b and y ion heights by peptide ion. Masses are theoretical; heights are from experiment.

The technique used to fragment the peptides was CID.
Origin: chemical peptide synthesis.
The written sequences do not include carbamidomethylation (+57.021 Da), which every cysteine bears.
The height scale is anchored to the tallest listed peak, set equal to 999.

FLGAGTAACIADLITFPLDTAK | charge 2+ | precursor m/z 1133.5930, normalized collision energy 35
m/z 644.361 intensité 999 y6
m/z 892.477 intensité 729 y8
m/z 1304.710 intensité 410 y12
m/z 791.430 intensité 400 y7
m/z 1005.562 intensité 330 y9
m/z 1233.672 intensité 300 y11
m/z 1577.824 intensité 240 y14
m/z 1622.825 intensité 190 b16
m/z 1648.861 intensité 180 y15
m/z 1118.646 intensité 170 y10
m/z 1374.709 intensité 170 b14
m/z 1417.794 intensité 170 y13
m/z 1003.517 intensité 120 y20++
m/z 1475.756 intensité 110 b15
m/z 1261.625 intensité 100 b13
m/z 1719.877 intensité 80 b17
m/z 962.476 intensité 60 b10
m/z 1033.514 intensité 60 b11
m/z 849.392 intensité 40 b9
m/z 1148.541 intensité 40 b12
m/z 434.225 intensité 30 y4
m/z 789.416 intensité 30 y14++
m/z 1820.946 intensité 30 y17
m/z 1877.968 intensité 30 y18
m/z 547.287 intensité 20 b6
m/z 618.325 intensité 20 b7
m/z 689.362 intensité 20 b8
m/z 1060.059 intensité 20 y21++
m/z 1949.005 intensité 20 y19
m/z 975.006 intensité 10 y19++
m/z 1947.988 intensité 10 b19

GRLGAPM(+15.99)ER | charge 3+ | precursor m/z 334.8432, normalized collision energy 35
m/z 274.628 intensité 999 y4++
m/z 455.272 intensité 450 b5
m/z 214.130 intensité 170 b2
m/z 228.140 intensité 150 b5++
m/z 548.250 intensité 150 y4
m/z 276.666 intensité 90 b6++
m/z 350.184 intensité 60 b7++
m/z 304.162 intensité 50 y2
m/z 451.197 intensité 50 y3
m/z 310.147 intensité 10 y5++

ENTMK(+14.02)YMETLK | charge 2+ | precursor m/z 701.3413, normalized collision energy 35
m/z 636.820 intensité 999 y10++
m/z 618.292 intensité 350 b5
m/z 529.275 intensité 340 y8++
m/z 579.799 intensité 280 y9++
m/z 1255.570 intensité 240 b10
m/z 1041.438 intensité 230 b8
m/z 392.699 intensité 220 y6++
m/z 628.289 intensité 200 b10++
m/z 621.328 intensité 170 y5
m/z 1142.486 intensité 170 b9
m/z 361.245 intensité 160 y3
m/z 571.746 intensité 160 b9++
m/z 784.391 intensité 140 y6
m/z 912.395 intensité 120 b7
m/z 781.355 intensité 100 b6
m/z 1158.590 intensité 100 y9
m/z 926.502 intensité 90 y7
m/z 345.140 intensité 80 b3
m/z 391.181 intensité 80 b6++
m/z 521.223 intensité 80 b8++
m/z 311.167 intensité 60 y5++
m/z 456.701 intensité 60 b7++
m/z 490.287 intensité 60 y4
m/z 309.649 intensité 50 b5++
m/z 260.197 intensité 40 y2
m/z 463.754 intensité 40 y7++
m/z 476.181 intensité 40 b4
m/z 1057.542 intensité 40 y8
m/z 1272.633 intensité 30 y10
m/z 244.093 intensité 10 b2

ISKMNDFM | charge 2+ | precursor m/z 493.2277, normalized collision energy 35
m/z 836.397 intensité 999 b7
m/z 785.332 intensité 977 y6
m/z 418.702 intensité 478 b7++
m/z 872.364 intensité 413 y7
m/z 201.123 intensité 282 b2
m/z 689.329 intensité 282 b6
m/z 150.058 intensité 239 y1
m/z 297.127 intensité 239 y2
m/z 460.259 intensité 174 b4
m/z 574.302 intensité 130 b5
m/z 657.237 intensité 109 y5
m/z 329.218 intensité 65 b3
m/z 393.170 intensité 65 y6++
m/z 345.168 intensité 43 b6++
m/z 412.154 intensité 43 y3
m/z 526.197 intensité 43 y4
m/z 436.686 intensité 22 y7++